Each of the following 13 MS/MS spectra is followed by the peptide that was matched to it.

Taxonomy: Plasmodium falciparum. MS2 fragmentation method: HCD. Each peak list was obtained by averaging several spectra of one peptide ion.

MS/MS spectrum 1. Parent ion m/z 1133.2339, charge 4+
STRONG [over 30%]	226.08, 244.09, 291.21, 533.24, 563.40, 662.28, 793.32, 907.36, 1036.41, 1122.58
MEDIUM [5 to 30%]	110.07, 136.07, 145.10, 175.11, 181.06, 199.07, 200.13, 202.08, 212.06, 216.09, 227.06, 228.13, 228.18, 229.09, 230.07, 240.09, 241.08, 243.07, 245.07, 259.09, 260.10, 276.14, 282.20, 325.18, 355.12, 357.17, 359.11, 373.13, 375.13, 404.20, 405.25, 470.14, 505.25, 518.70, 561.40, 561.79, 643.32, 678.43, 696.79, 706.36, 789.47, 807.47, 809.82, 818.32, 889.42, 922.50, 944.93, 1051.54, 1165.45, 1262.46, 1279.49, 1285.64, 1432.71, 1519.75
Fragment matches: y1 +K[iTRAQ4plex] = 291.21; y2 +K[iTRAQ4plex] = 563.40; y2^2 = 282.20; y3 +D = 678.43; y4 +E = 807.47; y5 +D = 922.50; y6 +E = 1051.54; y7 +A = 1122.58; y7^2 = 561.79; y8 +Y = 1285.64; y8^2 = 643.32; y9 +F = 1432.71; y10 +S = 1519.75; y13^2 +GSN = 889.42; b1 +[iTRAQ4plex]-M = 276.14; b2 +Q = 404.20; b3 +E = 533.24; b4 +E = 662.28; b5 +M = 793.32; b6 +N = 907.36; b7 +E = 1036.41; b8 +E = 1165.45; b9 +N = 1279.49; y4-18 = 789.47; y14-17^2 = 944.93; b9-17 = 1262.46; a3 = 505.25; internal NL-28 = 200.13; internal SN = 202.08; internal NE-28 = 216.09; internal NE-18 = 226.08; internal ED-18 = 227.06; internal NL = 228.13; internal DN = 230.07; internal EE-18 = 241.08; internal NE = 244.09; internal ED = 245.07; internal EE = 259.09; internal MQ = 260.10; internal NEE-18 = 355.12; internal ENL = 357.17; internal NED = 359.11; internal NEE = 373.13; internal EMN = 375.13; imm Y = 136.07; tag ion = 145.10
Proposed sequence: [iTRAQ4plex]-MQEEMNEENLNEMQNEDNEEQGSNSFYAEDEDK[iTRAQ4plex]K[iTRAQ4plex]
Probability correct: 0.99

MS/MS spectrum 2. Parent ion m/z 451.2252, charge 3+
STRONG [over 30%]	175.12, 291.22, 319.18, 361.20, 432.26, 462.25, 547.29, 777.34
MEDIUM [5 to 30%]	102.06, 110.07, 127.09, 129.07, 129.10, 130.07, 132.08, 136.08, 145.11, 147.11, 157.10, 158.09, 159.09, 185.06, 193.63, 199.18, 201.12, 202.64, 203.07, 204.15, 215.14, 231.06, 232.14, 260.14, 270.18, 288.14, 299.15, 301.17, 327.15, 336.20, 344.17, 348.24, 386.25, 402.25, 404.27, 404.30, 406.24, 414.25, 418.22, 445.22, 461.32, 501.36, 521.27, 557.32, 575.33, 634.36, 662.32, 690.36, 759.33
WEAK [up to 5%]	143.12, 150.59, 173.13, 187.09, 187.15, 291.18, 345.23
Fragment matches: y1 +R = 175.12; y2 +W = 361.20; y3 +T = 462.25; y4 +L = 575.33; y5 +D = 690.36; b1 +[iTRAQ4plex]-S = 232.14; b2 +S = 319.18; b3 +I = 432.26; b4 +D = 547.29; b5 +D = 662.32; b6 +D = 777.34; y1-17 = 158.09; y2-17 = 344.17; y4-18 = 557.32; b2-18 = 301.17; b3-18 = 414.25; b6-18 = 759.33; a1 = 204.15; a2 = 291.18; a3 = 404.27; p-18^3 = 445.22; internal SI-28 = 173.13; internal LT-28 = 187.15; internal SI = 201.12; internal DD-28 = 203.07; internal LT = 215.14; internal DD = 231.06; internal TW-28 = 260.14; internal TW = 288.14; imm W = 159.09; tag ion = 145.11
Proposed sequence: [iTRAQ4plex]-SSIDDDLTWR
Probability correct: 0.99

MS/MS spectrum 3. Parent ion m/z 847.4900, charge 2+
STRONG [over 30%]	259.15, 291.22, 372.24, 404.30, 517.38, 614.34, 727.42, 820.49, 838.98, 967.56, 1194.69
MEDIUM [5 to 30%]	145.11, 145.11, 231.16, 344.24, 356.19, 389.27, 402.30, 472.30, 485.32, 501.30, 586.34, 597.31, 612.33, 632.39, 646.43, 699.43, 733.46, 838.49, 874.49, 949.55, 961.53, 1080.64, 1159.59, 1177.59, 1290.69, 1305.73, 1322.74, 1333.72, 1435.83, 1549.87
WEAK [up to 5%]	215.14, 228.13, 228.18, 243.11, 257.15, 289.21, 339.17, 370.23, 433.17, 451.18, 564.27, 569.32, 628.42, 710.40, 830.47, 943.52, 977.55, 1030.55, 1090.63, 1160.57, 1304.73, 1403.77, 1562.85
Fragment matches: y1 +K[iTRAQ4plex] = 291.22; y2 +L = 404.30; y3 +I = 517.38; y4 +E = 646.43; y5 +S = 733.46; y6 +S = 820.49; y7 +F = 967.56; y8 +I = 1080.64; y9 +N = 1194.69; y10 +Q = 1322.74; y11 +I = 1435.83; b1 +[iTRAQ4plex]-N = 259.15; b2 +I = 372.24; b4 +QN = 614.34; b5 +I = 727.42; b6 +F = 874.49; b7 +S = 961.53; b9 +SE = 1177.59; b10 +I = 1290.69; b11 +L = 1403.77; y4-18 = 628.42; y7-18 = 949.55; y10-18 = 1304.73; y10-17 = 1305.73; b4-17 = 597.31; b5-17 = 710.40; b7-18 = 943.52; b8-18 = 1030.55; b9-18 = 1159.59; b9-17 = 1160.57; a1 = 231.16; a2 = 344.24; a3 = 472.30; a4 = 586.34; a5 = 699.43; p-18^2 = 838.49; p-17^2 = 838.98; internal NI = 228.13; internal QN = 243.11; internal IQN = 356.19; internal FSSE = 451.18; tag ion = 145.11
Proposed sequence: [iTRAQ4plex]-NIQNIFSSEILK[iTRAQ4plex]
Probability correct: 0.99

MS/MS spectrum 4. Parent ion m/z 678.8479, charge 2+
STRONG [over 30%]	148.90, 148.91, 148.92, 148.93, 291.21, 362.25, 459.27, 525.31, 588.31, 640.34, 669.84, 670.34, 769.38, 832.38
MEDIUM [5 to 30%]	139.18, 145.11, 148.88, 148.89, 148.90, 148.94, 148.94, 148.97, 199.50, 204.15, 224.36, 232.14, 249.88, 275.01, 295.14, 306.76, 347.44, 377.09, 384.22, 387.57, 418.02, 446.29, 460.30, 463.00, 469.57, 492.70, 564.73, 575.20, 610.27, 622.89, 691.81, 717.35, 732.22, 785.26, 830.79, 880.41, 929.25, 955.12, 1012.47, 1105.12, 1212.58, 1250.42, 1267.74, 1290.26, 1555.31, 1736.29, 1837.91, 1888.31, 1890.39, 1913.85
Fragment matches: y1 +K[iTRAQ4plex] = 291.21; y2 +A = 362.25; y3 +Y = 525.31; y4 +D = 640.34; y5 +E = 769.38; y7 +NE = 1012.47; b1 +[iTRAQ4plex]-S = 232.14; b3 +IN = 459.27; b4 +E = 588.31; b5 +E = 717.35; b6 +D = 832.38; y6-18 = 880.41; a1 = 204.15; p-18^2 = 669.84; p-17^2 = 670.34; tag ion = 145.11
Proposed sequence: [iTRAQ4plex]-SINEEDYAK[iTRAQ4plex]
Probability correct: 0.99

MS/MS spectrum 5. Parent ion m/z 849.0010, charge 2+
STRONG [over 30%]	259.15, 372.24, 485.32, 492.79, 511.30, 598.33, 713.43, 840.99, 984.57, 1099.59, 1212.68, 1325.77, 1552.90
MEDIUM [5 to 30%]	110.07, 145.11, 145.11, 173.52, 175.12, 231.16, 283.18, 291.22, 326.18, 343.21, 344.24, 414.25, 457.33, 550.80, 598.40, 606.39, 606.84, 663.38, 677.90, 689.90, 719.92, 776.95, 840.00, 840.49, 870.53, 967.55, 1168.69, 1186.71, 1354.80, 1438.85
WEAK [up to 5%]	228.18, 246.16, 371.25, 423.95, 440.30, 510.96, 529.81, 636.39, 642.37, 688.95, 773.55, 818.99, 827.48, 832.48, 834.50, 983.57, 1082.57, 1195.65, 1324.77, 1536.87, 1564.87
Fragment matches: y1 +R = 175.12; y2 +A = 246.16; y3 +P = 343.21; y4 +A = 414.25; y5 +P = 511.30; y6 +S = 598.33; y7 +K[iTRAQ4plex] = 870.53; y8 +N = 984.57; y8^2 = 492.79; y9 +D = 1099.59; y10 +L = 1212.68; y10^2 = 606.84; y11 +I = 1325.77; y11^2 = 663.38; y12 +I = 1438.85; y12^2 = 719.92; b1 +[iTRAQ4plex]-N = 259.15; b2 +I = 372.24; b3 +I = 485.32; b4 +L = 598.40; b5 +D = 713.43; b6 +N = 827.48; b8 +K[iTRAQ4plex]S = 1186.71; b10 +PA = 1354.80; b10^2 = 677.90; y3-17 = 326.18; y8-17 = 967.55; y9-17 = 1082.57; y10-17 = 1195.65; b8-18 = 1168.69; a1 = 231.16; a2 = 344.24; a3 = 457.33; p-18^2 = 840.00; p-17^2 = 840.49; tag ion = 145.11; p-17^2+i = 840.99
Proposed sequence: [iTRAQ4plex]-NIILDNK[iTRAQ4plex]SPAPAR
Probability correct: 0.99

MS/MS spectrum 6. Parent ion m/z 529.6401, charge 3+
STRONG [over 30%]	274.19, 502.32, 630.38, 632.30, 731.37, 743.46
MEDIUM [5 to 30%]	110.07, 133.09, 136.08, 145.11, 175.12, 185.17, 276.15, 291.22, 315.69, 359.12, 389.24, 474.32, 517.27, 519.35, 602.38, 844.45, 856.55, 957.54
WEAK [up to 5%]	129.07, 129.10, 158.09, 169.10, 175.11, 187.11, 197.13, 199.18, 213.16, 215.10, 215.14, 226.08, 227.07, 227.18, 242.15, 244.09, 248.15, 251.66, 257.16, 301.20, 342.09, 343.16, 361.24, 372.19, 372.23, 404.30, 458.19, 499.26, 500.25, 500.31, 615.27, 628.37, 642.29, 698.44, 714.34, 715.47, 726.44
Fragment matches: y1 +R = 175.12; y2 +V = 274.19; y4 +QD = 517.27; y5 +D = 632.30; y6 +V = 731.37; y7 +L = 844.45; y8 +I = 957.54; b1 +[iTRAQ4plex]-M = 276.15; b2 +L = 389.24; b3 +L = 502.32; b4 +Q = 630.38; b5 +I = 743.46; b6 +L = 856.55; y1-17 = 158.09; y2-17 = 257.16; y3-17 = 372.19; y4-18 = 499.26; y4-17 = 500.25; y5-17 = 615.27; y6-17 = 714.34; b5-17 = 726.44; a1 = 248.15; a2 = 361.24; a3 = 474.32; a4 = 602.38; a5 = 715.47; internal LV-28 = 185.17; internal VD-28 = 187.11; internal LL-28 = 199.18; internal LV = 213.16; internal VD = 215.10; internal LL = 227.18; internal LQ = 242.15; internal DQ = 244.09; internal VDQ = 343.16; internal DQD = 359.12; internal VDQD = 458.19; tag ion = 145.11
Proposed sequence: [iTRAQ4plex]-MLLQILVDQDVR
Probability correct: 0.99

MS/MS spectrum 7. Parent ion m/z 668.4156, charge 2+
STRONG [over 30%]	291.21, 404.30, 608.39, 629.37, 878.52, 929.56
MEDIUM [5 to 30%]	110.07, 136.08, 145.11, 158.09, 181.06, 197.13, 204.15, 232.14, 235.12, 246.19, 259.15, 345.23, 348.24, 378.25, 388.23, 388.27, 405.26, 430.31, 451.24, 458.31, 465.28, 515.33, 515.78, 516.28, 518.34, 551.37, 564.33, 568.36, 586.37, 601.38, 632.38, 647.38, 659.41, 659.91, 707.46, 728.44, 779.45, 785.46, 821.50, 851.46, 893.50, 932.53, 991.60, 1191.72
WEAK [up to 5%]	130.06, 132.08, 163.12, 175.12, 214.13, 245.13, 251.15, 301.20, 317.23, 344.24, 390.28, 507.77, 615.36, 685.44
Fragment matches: y1 +K[iTRAQ4plex] = 291.21; y2 +I = 404.30; y3 +F = 551.37; y4 +G = 608.39; y5 +V = 707.46; y6 +N = 821.50; y7 +G = 878.52; y8 +L = 991.60; b1 +[iTRAQ4plex]-S = 232.14; b2 +L = 345.23; b3 +L = 458.31; b4 +G = 515.33; b5 +N = 629.37; b6 +V = 728.44; b7 +G = 785.46; b8 +F = 932.53; a1 = 204.15; a2 = 317.23; a3 = 430.31; a5 = 601.38; p-18^2 = 659.41; p-17^2 = 659.91; tag ion = 145.11
Proposed sequence: [iTRAQ4plex]-SLLGNVGFIK[iTRAQ4plex]
Probability correct: 0.99

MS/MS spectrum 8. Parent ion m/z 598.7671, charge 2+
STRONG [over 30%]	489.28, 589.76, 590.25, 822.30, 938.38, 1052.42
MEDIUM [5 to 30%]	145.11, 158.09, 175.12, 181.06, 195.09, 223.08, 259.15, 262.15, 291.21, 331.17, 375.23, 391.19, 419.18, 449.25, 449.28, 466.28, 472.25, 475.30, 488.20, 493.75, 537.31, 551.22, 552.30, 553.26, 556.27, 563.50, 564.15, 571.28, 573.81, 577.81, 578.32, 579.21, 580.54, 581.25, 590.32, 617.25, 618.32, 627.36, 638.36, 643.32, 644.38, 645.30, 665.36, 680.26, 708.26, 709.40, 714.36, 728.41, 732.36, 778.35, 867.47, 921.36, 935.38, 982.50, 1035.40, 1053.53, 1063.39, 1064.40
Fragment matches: y1 +R = 175.12; y2 +S = 262.15; y3 +L = 375.23; y4 +N = 489.28; y5 +E = 618.32; y6 +C[Carbamidomethyl] = 778.35; y7 +C[Carbamidomethyl] = 938.38; b1 +[iTRAQ4plex]-N = 259.15; b2 +C[Carbamidomethyl] = 419.18; b3 +C[Carbamidomethyl] = 579.21; b4 +E = 708.26; b5 +N = 822.30; b6 +L = 935.38; y1-17 = 158.09; y4-17 = 472.25; y7-17 = 921.36; a2 = 391.19; a3 = 551.22; a4 = 680.26; p-18^2 = 589.76; p-17^2 = 590.25; internal C[Carbamidomethyl]C[Carbamidomethyl]EN = 564.15; tag ion = 145.11
Proposed sequence: [iTRAQ4plex]-NC[Carbamidomethyl]C[Carbamidomethyl]ENLSR
Probability correct: 0.99

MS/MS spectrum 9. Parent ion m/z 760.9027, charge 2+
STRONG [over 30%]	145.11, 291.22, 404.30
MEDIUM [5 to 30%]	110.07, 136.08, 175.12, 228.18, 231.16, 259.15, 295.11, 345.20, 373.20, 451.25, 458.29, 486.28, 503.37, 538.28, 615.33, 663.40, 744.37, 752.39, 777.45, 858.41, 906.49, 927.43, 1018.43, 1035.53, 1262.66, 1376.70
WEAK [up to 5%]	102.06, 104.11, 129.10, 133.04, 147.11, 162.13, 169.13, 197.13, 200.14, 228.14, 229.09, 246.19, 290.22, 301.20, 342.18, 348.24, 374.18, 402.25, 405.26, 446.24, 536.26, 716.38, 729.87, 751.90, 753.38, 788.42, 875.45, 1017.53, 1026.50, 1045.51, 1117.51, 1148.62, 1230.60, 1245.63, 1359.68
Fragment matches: y1 +K[iTRAQ4plex] = 291.22; y2 +I = 404.30; y3 +V = 503.37; y4 +C[Carbamidomethyl] = 663.40; y5 +N = 777.45; y6 +E = 906.49; y7 +E = 1035.53; y8 +L = 1148.62; y9 +N = 1262.66; b1 +[iTRAQ4plex]-N = 259.15; b2 +N = 373.20; b3 +L = 486.28; b4 +E = 615.33; b5 +E = 744.37; b6 +N = 858.41; b7 +C[Carbamidomethyl] = 1018.43; b8 +V = 1117.51; b9 +I = 1230.60; y7-18 = 1017.53; y9-17 = 1245.63; a1 = 231.16; a3 = 458.29; a5 = 716.38; p-18^2 = 751.90; p-17^2 = 752.39; internal NL-28 = 200.14; internal NL = 228.14; imm E = 102.06; imm C(cam) = 133.04; tag ion = 145.11
Proposed sequence: [iTRAQ4plex]-NNLEENC[Carbamidomethyl]VIK[iTRAQ4plex]
Probability correct: 0.99

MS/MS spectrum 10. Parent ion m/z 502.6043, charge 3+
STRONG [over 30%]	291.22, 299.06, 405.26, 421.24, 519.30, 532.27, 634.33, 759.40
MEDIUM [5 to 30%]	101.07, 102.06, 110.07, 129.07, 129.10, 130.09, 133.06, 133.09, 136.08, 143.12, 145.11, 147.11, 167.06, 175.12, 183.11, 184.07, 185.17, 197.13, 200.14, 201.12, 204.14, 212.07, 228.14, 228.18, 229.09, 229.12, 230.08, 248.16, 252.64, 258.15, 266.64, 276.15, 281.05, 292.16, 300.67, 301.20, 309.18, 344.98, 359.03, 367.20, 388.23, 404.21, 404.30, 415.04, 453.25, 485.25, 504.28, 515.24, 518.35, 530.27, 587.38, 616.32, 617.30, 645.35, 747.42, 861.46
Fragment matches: y1 +K[iTRAQ4plex] = 291.22; y2 +N = 405.26; y3 +N = 519.30; y4 +D = 634.33; y5 +I = 747.42; y6 +N = 861.46; b1 +[iTRAQ4plex]-M = 276.15; b2 +Q = 404.21; b3 +Q = 532.27; b4 +I = 645.35; b5 +N = 759.40; y2-17 = 388.23; y4-18 = 616.32; y4-17 = 617.30; b3-17 = 515.24; a1 = 248.16; a3 = 504.28; internal IN-28 = 200.14; internal ID-28 = 201.12; internal IN = 228.14; internal NN = 229.09; internal ID = 229.12; internal DN = 230.08; imm Q = 101.07; tag ion = 145.11
Proposed sequence: [iTRAQ4plex]-MQQINIDNNK[iTRAQ4plex]
Probability correct: 0.99

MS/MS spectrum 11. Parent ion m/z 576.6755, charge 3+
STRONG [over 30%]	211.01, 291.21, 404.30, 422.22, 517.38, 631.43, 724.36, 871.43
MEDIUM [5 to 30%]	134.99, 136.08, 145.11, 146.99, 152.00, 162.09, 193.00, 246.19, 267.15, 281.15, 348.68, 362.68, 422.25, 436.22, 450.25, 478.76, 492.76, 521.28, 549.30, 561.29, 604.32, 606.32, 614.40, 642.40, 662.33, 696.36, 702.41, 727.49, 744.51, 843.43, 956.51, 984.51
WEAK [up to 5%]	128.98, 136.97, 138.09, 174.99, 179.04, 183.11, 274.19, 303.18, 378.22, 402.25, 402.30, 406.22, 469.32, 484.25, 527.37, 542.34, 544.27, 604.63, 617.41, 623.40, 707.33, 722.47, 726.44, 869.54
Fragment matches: y1 +K[iTRAQ4plex] = 291.21; y2 +L = 404.30; y3 +L = 517.38; y4 +N = 631.43; y5 +L = 744.51; b3 +[iTRAQ4plex]-RME = 561.29; b3^2 = 281.15; b4 +Y = 724.36; b4^2 = 362.68; b5 +F = 871.43; b5^2 = 436.22; b6 +L = 984.51; b6^2 = 492.76; b7^2 +L = 549.30; b8^2 +N = 606.32; y1-17 = 274.19; y4-17 = 614.40; y5-17 = 727.49; b3-17 = 544.27; b4-17 = 707.33; b6-17^2 = 484.25; a4 = 696.36; a5 = 843.43; a6 = 956.51; imm Y = 136.08; tag ion = 145.11
Proposed sequence: [iTRAQ4plex]-RMEYFLLNLLK[iTRAQ4plex]
Probability correct: 0.99

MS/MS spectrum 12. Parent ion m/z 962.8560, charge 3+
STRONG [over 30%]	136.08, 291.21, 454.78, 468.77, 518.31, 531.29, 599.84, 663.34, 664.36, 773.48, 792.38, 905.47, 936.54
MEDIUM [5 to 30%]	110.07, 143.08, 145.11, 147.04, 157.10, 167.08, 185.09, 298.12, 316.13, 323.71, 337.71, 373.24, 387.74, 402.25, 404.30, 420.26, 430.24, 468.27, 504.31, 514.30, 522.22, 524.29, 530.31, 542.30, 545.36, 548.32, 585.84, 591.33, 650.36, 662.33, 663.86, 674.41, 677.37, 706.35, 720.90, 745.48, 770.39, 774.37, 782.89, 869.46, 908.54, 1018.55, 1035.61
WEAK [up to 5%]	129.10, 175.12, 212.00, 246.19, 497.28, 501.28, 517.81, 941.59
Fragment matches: y1 +K[iTRAQ4plex] = 291.21; y2 +E = 420.26; y3 +Q = 548.32; y4 +D = 663.34; y5 +E = 792.38; y6 +I = 905.47; y7 +L = 1018.55; b2 +[iTRAQ4plex]-QK[iTRAQ4plex] = 545.36; b3 +E = 674.41; b3^2 = 337.71; b4 +V = 773.48; b5 +Y = 936.54; b5^2 = 468.77; b6 +V = 1035.61; b6^2 = 518.31; b7^2 +Y = 599.84; b8^2 +E = 664.36; b9^2 +L = 720.90; y2-18 = 402.25; y3-18 = 530.31; y3-17 = 531.29; y5-18 = 774.37; b7-17^2 = 591.33; b12-18^2 = 869.46; a4 = 745.48; a5 = 908.54; internal PS-28 = 157.10; internal PS-18 = 167.08; internal PS = 185.09; internal PSM-18 = 298.12; internal PSM = 316.13; internal PSMLL = 542.30; imm Y = 136.08; tag ion = 145.11
Proposed sequence: [iTRAQ4plex]-QK[iTRAQ4plex]EVYVYELPSMLLIEDQEK[iTRAQ4plex]
Probability correct: 0.99

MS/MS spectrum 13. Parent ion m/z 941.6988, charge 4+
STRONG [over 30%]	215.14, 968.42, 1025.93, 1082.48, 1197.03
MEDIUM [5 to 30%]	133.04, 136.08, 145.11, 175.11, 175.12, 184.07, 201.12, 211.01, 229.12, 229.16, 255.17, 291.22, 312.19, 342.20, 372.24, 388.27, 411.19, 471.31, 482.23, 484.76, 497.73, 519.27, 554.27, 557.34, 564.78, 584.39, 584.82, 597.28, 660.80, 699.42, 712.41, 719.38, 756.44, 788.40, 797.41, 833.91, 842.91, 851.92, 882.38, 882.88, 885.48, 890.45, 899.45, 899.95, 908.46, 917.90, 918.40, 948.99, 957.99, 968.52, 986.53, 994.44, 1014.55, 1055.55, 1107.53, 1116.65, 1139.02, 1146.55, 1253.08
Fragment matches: y1 +R = 175.12; y4 +QYM = 597.28; y10^2 = 660.80; y14^2 = 882.38; y15^2 +A = 917.90; y16^2 +T = 968.42; y17^2 +D = 1025.93; y18^2 +L = 1082.48; y19^2 +I = 1139.02; y21^2 +LD = 1253.08; b2 +[iTRAQ4plex]-QV = 372.24; b3 +V = 471.31; b4 +I = 584.39; b5 +D = 699.42; b6 +G = 756.44; b7 +E = 885.48; b8 +T = 986.53; b9 +C[Carbamidomethyl] = 1146.55; b8-18 = 968.52; internal LLD = 342.20; imm C(cam) = 133.04; imm Y = 136.08; tag ion = 145.11; y14^2+i = 882.88; y15^2+i = 918.40
Proposed sequence: [iTRAQ4plex]-QVVIDGETC[Carbamidomethyl]LLDILDTAGQEEYSAMRDQYMR
Probability correct: 0.99